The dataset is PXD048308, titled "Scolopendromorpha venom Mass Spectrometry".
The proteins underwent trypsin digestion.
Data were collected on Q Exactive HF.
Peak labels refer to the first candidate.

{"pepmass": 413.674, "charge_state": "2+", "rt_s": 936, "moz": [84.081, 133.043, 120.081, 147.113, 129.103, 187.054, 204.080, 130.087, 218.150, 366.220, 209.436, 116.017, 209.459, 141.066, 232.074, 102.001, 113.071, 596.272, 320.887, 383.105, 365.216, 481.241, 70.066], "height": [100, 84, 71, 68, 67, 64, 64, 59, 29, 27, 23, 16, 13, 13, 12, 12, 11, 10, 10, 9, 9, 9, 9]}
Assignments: imm K-NH3 84.081, imm F 120.081, y1-H2O 129.103, y1-NH3 130.087, a1 133.043, y1 147.113, a2 204.080, y2 218.150, b2 232.074, y3 365.216
Candidate sequences:
  C[Carbamidomethyl]ADDFAK (confidence 0.98)
Theoretical neutral mass: 825.3327 Da; Matched intensity: 72%; Backbone bonds with an ion: 4 of 6; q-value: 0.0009; Protein: SLPTX15 (A0A646QEE0); Location: 45-51; Precursor neutral mass: 825.333 Da; Stretches of unproven order: C1-A2